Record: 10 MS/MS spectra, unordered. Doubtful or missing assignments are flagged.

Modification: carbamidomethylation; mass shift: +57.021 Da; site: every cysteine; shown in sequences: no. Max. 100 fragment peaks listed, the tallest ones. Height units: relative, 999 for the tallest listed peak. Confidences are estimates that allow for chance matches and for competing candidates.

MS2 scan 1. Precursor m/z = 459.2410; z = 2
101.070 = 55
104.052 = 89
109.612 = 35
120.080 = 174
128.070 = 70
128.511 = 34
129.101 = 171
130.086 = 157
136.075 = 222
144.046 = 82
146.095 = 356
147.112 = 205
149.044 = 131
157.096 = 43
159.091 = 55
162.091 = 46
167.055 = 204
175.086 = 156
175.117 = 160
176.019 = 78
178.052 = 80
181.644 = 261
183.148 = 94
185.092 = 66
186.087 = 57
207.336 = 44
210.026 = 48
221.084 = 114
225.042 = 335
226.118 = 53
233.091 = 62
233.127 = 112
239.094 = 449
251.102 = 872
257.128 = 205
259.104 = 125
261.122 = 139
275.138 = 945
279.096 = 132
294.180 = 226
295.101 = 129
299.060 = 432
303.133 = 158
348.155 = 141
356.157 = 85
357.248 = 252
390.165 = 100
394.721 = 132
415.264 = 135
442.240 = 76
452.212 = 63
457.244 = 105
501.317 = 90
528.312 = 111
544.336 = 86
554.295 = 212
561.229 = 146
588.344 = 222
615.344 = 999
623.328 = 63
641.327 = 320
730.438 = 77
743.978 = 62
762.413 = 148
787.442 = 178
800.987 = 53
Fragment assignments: y1 +K = 147.112 | y3 +PI = 357.248 | y5 +GN = 528.312 | y6 +S = 615.344 | y7 +F = 762.413 | b2 +[Delta:H(2)C(2)]-EF = 303.133 | b3 +S = 390.165 | b5 +GN = 561.229 | y1-H2O = 129.101 | y1-NH3 = 130.086 | a1 = 128.070 | a2 = 275.138 | internal SGN = 259.104 | internal SGNP = 356.157 | F immonium = 120.080
Top candidate: [Delta:H(2)C(2)]-EFSGNPIK
Conf.: fairly high
Precursor mass error: +2.2 ppm
Protein match: RNA-binding protein FUS (FUS, P35637)
Position in protein: 358-365

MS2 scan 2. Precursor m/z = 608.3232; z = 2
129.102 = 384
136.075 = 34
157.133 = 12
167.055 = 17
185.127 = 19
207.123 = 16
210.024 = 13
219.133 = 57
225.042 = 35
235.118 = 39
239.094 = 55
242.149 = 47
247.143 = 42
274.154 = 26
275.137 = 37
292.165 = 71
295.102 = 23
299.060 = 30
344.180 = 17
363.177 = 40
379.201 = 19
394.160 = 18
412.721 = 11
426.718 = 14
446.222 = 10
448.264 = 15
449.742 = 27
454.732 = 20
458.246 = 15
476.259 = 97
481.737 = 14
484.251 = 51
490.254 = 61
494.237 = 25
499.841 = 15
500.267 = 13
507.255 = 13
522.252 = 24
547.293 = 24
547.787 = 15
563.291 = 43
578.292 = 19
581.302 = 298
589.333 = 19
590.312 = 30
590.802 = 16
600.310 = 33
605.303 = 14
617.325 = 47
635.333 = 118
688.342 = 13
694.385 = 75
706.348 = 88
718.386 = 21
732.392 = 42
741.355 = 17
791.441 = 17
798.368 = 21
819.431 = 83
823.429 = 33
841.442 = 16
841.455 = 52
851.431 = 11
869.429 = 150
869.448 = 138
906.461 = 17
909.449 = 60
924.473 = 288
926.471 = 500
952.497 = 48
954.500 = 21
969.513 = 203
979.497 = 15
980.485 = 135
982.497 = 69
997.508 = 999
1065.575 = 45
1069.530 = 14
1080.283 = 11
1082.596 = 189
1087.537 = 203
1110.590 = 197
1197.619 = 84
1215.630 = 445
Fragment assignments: y2 +IS = 219.133 | y5 +HGA = 484.251 | y6 +P = 581.302 | y7 +L = 694.385 | y8 +E = 823.429 | y9 +T = 924.473 | y10 +Y = 1087.537 | b2 +KY = 292.165 | b4 +TE = 522.252 | b5 +L = 635.333 | b6 +P = 732.392 | b7 +H = 869.448 | b8 +G = 926.471 | b9 +A = 997.508 | b10 +I = 1110.590 | y6-H2O = 563.291 | y9-H2O = 906.461 | y10-H2O = 1069.530 | b2-H2O = 274.154 | b2-NH3 = 275.137 | b5-H2O = 617.325 | b7-H2O = 851.431 | b7-NH3²⁺ = 426.718 | b8-NH3 = 909.449 | b8-H2O²⁺ = 454.732 | b9-H2O = 979.497 | b9-NH3 = 980.485 | b9-H2O²⁺ = 490.254 | a7 = 841.455 | a9 = 969.513 | a10 = 1082.596 | parent = 1215.630 | internal AI-CO = 157.133 | internal AI = 185.127 | internal PH-CO = 207.123 | internal PH = 235.118 | internal GAI = 242.149 | internal TEL = 344.180 | internal PHGA = 363.177 | internal YTE = 394.160 | internal PHGAI = 476.259 | Y immonium = 136.075
Top candidate: KYTELPHGAIS
Conf.: high
Formula: C55H86N14O17
Precursor mass error: +1.9 ppm
Protein match: dCTP pyrophosphatase 1 (DCTPP1, Q9H773)
Position in protein: 140-150
Cleavage: one end was not made by the enzyme

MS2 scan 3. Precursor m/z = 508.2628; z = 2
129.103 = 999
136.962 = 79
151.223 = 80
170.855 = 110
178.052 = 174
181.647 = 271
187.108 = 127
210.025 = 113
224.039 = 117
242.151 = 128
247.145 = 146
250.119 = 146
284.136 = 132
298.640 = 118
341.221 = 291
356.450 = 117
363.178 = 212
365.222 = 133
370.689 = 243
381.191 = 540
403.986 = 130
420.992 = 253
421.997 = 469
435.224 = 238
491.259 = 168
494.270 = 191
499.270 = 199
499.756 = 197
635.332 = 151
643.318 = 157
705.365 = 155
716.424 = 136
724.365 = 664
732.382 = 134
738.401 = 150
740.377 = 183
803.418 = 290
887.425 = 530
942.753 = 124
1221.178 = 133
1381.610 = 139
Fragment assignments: y3 +HGA = 284.136 | y4 +P = 381.191 | y5 +L = 494.270 | y7 +TE = 724.365 | y8 +Y = 887.425 | b5 = 635.332 | b6 +P = 732.382 | b7²⁺ +H = 435.224 | y4-H2O = 363.178 | a3 = 365.222 | parent-NH3²⁺ = 499.756
Top candidate: KYTELPHGA
Conf.: high
Formula: C46H70N12O14
Precursor mass error: -2.4 ppm
Protein match: dCTP pyrophosphatase 1 (DCTPP1, Q9H773)
Position in protein: 140-148
Cleavage: one end was not made by the enzyme

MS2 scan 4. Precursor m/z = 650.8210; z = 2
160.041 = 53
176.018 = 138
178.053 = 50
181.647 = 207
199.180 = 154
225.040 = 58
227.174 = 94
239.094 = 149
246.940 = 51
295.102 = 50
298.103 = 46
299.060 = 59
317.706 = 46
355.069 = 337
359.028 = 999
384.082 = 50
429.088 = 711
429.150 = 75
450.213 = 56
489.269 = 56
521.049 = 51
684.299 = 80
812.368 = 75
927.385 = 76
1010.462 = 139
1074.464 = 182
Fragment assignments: y3 +QM[Oxidation]R = 450.213 | y6 +QAY = 812.368 | y8 +FD = 1074.464 | b2 +LL = 227.174 | b4 +FD = 489.269 | y8-CH4SO = 1010.462 | a2 = 199.180
Top candidate: LLFDQAYQM[Oxidation]R
Conf.: fairly high
Formula: C58H89N15O17S
Precursor mass error: -0.5 ppm
Protein match: ATPase family AAA domain-containing protein 2 (ATAD2, Q6PL18)
Position in protein: 515-524

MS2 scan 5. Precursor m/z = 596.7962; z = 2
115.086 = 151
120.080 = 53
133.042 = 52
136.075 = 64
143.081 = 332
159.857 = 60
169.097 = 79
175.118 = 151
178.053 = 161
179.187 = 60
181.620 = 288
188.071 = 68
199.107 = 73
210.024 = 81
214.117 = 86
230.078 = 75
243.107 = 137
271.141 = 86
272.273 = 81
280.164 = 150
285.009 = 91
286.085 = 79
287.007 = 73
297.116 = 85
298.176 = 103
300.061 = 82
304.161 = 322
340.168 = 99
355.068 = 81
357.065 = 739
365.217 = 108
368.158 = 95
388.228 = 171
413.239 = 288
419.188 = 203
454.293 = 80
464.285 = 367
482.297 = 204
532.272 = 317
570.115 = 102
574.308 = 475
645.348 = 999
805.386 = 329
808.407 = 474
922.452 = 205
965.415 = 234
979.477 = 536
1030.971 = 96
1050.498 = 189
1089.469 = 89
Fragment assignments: y1 +R = 175.118 | y3 +VN = 388.228 | y4 +W = 574.308 | y5 +A = 645.348 | y6 +Y = 808.407 | y7 +N = 922.452 | y8 +G = 979.477 | y9 +A = 1050.498 | b2 +AA = 143.081 | b3 +A = 214.117 | b4 +G = 271.141 | b5-NH3 = 368.158 | a2 = 115.086 | internal AGN = 243.107 | Y immonium = 136.075
Top candidate: AAAGNYAWVNR
Conf.: high
Formula: C53H77N17O15
Precursor mass error: -0.6 ppm
Protein match: RNA-splicing ligase RtcB homolog (RTCB, Q9Y3I0)
Position in protein: 311-321
Cleavage: one end was not made by the enzyme

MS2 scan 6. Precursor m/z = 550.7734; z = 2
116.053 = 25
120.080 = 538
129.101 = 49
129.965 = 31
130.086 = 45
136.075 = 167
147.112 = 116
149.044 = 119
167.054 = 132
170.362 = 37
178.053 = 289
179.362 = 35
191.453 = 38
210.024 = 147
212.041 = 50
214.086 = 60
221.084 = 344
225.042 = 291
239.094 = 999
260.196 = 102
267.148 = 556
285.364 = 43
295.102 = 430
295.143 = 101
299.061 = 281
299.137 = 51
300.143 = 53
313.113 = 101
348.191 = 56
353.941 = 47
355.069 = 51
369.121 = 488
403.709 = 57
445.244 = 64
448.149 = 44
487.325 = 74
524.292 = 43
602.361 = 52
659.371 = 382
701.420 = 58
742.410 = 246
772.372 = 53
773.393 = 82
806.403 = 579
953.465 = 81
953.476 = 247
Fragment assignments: y1 +K = 147.112 | y2 +L = 260.196 | y4 +QV = 487.325 | y5 +N[Deamidated] = 602.361 | y6 +G = 659.371 | y7 +M[Oxidation] = 806.403 | y7²⁺ = 403.709 | y8 +F = 953.476 | b2 +FF = 295.143 | y1-H2O = 129.101 | y1-NH3 = 130.086 | y7-CH4SO = 742.410 | a2 = 267.148 | internal M[Oxidation]GN[Deamidated]Q = 448.149 | F immonium = 120.080
Top candidate: FFM[Oxidation]GN[Deamidated]QVLK
Conf.: high
Formula: C51H77N11O14S
Precursor mass error: -4.5 ppm
Protein match: X-ray repair cross-complementing protein 5 (XRCC5, P13010)
Position in protein: 355-363

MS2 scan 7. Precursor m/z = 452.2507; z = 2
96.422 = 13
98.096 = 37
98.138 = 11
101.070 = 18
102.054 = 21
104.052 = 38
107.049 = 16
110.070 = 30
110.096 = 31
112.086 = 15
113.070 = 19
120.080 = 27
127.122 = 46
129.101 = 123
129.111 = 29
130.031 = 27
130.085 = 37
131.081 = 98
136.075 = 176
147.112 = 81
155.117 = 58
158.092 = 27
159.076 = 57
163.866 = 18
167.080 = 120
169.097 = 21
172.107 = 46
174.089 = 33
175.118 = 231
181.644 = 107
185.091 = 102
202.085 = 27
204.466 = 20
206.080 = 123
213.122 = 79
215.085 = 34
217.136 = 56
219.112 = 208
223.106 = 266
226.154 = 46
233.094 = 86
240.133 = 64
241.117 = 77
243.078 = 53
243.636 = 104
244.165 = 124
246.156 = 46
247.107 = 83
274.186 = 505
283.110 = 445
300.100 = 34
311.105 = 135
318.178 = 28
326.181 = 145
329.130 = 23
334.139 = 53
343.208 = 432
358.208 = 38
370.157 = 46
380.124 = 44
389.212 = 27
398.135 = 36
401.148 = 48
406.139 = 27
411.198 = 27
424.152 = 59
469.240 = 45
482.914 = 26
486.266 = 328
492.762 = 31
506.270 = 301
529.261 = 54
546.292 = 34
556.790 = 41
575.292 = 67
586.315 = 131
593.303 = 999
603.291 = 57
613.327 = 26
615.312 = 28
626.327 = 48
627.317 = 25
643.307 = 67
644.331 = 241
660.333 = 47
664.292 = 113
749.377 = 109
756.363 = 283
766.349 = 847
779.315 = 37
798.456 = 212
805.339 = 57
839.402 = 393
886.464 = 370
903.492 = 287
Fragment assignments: no assignments
Top candidate: no peptide assigned

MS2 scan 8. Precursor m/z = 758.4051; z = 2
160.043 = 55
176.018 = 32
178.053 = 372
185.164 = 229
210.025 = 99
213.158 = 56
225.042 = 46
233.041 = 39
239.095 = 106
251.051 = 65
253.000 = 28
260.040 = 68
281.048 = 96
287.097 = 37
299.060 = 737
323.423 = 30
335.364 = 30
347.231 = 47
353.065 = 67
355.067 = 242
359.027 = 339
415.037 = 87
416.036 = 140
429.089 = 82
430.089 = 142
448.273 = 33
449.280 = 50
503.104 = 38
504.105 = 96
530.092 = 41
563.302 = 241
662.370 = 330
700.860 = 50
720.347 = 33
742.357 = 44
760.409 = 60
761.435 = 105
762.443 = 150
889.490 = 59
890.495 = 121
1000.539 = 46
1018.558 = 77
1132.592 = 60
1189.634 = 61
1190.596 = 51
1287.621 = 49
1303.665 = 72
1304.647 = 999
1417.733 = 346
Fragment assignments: y3 +SLK = 347.231 | y4 +T = 448.273 | y5 +D = 563.302 | y6 +V = 662.370 | y7 +V = 761.435 | y8 +Q = 889.490 | y10 +N[Deamidated]Q = 1132.592 | y12 +NG = 1303.665 | b2 +VL = 213.158 | y9-NH3 = 1000.539 | a2 = 185.164
Top candidate: VLNGN[Deamidated]QQVVDTSLK
Conf.: very low
Lower-ranked matches: VLNGNQQ[Deamidated]VVDTSLK (very low); VLNGNQ[Deamidated]QVVDTSLK (very low); VLN[Deamidated]GNQQVVDTSLK (very low)
The fragments leave the site open.
Protein match: FMR1-interacting protein NUFIP2 (NUFIP2, Q7Z417)
Position in protein: 123-136

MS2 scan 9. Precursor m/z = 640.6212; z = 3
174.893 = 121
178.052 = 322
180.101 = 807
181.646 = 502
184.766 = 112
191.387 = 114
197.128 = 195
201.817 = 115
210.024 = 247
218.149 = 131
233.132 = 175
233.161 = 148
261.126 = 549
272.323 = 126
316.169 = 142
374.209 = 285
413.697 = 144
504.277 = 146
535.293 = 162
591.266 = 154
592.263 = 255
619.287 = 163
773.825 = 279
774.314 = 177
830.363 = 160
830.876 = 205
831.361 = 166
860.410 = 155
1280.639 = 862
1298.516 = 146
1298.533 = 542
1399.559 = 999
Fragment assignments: y2 +AK = 218.149 | y6 = 591.266 | y11²⁺ = 592.263 | y12 +N[Deamidated] = 1298.533 | y13 +T = 1399.559 | y14²⁺ +F = 773.825 | y15²⁺ +L = 830.363 | b2 +IM[Oxidation] = 261.126 | b3 +L = 374.209 | b2-CH4SO = 197.128 | a2 = 233.132 | parent-CH4SO³⁺ = 619.287
Top candidate: IM[Oxidation]LFTN[Deamidated]EDNPHGNDSAK
Conf.: low
Lower-ranked matches: IM[Oxidation]LFTNEDNPHGN[Deamidated]DSAK (very low); IM[Oxidation]LFTNEDN[Deamidated]PHGNDSAK (very low)
The fragments leave the site open.
Protein match: X-ray repair cross-complementing protein 6 (XRCC6, P12956)
Position in protein: 166-182

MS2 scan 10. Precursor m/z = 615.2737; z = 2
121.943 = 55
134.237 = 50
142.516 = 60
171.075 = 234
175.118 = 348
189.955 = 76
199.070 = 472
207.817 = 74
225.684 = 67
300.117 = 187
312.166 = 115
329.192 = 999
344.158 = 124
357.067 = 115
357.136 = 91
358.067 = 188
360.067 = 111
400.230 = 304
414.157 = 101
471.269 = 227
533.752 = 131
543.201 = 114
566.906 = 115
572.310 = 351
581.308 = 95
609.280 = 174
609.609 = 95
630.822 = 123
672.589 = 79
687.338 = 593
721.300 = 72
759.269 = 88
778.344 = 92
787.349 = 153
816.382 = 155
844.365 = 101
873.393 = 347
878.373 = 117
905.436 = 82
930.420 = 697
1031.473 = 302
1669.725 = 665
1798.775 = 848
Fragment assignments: y1 +R = 175.118 | y3 +PG = 329.192 | y4 +A = 400.230 | y5 +A = 471.269 | y6 +T = 572.310 | y7 +D = 687.338 | y8 +E = 816.382 | y9 +G = 873.393 | y10 +G = 930.420 | y11 +T = 1031.473 | b2 +[Delta:H(2)C(2)]-GD = 199.070 | b3 +T = 300.117 | b4 +G = 357.136 | b5 +G = 414.157 | b6 +E = 543.201 | b8 +DT = 759.269 | y3-NH3 = 312.166 | a2 = 171.075
Top candidate: [Delta:H(2)C(2)]-GDTGGEDTAAPGR
Conf.: fairly high
Precursor mass error: +0.7 ppm
Protein match: dCTP pyrophosphatase 1 (DCTPP1, Q9H773)
Position in protein: 10-22

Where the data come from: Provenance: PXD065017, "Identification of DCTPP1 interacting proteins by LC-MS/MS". The sample was prepared from Homo sapiens. Protease for the digest: trypsin. The experiment used Orbitrap Eclipse as its mass spectrometer. The software merged each recognised isotope cluster into one peak at charge 1.